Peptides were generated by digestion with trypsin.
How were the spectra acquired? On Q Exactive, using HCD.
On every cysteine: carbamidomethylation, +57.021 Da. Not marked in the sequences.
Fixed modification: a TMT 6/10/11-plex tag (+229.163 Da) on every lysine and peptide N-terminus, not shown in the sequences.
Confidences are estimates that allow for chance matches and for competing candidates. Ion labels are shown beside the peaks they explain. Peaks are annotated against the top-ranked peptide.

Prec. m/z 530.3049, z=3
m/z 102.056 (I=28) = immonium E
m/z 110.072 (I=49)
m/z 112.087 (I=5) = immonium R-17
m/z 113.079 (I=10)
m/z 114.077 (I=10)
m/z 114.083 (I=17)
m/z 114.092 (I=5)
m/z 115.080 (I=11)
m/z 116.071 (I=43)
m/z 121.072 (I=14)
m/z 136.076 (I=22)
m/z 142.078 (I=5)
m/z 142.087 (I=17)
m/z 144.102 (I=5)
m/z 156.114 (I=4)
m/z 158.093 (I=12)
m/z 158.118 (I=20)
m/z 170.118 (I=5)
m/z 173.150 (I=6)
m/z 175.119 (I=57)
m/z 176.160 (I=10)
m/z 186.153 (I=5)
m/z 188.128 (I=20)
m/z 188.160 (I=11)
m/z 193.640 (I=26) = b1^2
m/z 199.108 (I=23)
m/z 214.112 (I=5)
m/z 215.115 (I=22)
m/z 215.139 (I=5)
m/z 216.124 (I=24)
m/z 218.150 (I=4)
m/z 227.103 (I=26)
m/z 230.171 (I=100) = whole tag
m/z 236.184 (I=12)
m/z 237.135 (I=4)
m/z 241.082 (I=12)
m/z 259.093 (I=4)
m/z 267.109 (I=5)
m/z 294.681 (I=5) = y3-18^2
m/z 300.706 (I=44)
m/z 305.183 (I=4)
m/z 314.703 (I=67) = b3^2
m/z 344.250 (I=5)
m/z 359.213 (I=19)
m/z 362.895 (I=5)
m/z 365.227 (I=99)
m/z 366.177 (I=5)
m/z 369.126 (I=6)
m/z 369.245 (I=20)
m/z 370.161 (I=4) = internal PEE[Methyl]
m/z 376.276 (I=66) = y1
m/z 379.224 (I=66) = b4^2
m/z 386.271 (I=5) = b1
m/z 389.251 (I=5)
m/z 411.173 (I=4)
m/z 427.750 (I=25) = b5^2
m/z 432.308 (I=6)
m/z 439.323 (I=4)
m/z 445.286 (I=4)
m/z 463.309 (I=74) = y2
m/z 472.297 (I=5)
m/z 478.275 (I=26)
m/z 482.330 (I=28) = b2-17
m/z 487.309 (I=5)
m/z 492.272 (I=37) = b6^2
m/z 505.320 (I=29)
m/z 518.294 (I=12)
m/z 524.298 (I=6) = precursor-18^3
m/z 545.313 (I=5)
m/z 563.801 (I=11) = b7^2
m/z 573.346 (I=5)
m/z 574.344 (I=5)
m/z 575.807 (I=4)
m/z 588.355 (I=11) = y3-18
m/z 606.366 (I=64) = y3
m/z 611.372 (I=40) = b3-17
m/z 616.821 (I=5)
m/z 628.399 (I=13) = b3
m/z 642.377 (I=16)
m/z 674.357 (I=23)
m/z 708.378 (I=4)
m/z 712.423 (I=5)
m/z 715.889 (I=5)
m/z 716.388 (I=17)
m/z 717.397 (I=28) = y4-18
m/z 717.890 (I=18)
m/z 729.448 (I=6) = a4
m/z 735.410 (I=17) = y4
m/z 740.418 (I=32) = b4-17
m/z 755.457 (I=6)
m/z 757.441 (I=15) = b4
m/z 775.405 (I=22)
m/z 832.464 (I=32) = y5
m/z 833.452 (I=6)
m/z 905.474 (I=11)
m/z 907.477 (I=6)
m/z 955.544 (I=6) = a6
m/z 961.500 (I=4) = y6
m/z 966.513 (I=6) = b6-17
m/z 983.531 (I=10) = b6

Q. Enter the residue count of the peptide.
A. 9 residues long.

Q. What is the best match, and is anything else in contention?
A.
* RLEEPEE[Methyl]SK (confidence 90%)